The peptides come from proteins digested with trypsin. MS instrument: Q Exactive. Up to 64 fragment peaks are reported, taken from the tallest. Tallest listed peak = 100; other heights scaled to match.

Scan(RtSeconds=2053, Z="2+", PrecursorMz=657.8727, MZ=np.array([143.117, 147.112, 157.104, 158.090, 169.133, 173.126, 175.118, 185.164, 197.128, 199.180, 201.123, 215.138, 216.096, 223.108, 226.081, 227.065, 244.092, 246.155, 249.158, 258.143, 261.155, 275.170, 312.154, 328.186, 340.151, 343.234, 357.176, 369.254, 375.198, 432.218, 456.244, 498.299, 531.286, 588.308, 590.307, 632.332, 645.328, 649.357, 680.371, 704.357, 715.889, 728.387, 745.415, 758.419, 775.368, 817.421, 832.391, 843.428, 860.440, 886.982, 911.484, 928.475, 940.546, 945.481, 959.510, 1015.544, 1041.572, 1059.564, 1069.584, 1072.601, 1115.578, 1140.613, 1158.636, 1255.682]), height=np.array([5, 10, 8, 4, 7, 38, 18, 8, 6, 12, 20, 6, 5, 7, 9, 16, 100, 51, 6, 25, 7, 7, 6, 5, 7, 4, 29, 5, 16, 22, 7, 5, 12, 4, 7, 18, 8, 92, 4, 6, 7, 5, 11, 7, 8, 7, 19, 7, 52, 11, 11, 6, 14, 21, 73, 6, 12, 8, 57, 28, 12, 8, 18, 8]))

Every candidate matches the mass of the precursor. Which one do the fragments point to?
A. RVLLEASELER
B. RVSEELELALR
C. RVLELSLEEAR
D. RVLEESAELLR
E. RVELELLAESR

C
The b and y ion matches total 6 for A, 5 for B, 11 for C, 6 for D and 5 for E.

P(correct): 0.99
What each peak is: 158.090 (y1-NH3), 175.118 (y1), 246.155 (y2), 369.254 (b3), 375.198 (y3), 498.299 (b4), 649.357 (prec-NH3++), 704.357 (y6), 928.475 (y8-H2O), 940.546 (b8), 1041.572 (y9-H2O), 1059.564 (y9), 1069.584 (b9), 1140.613 (b10), 1158.636 (y10)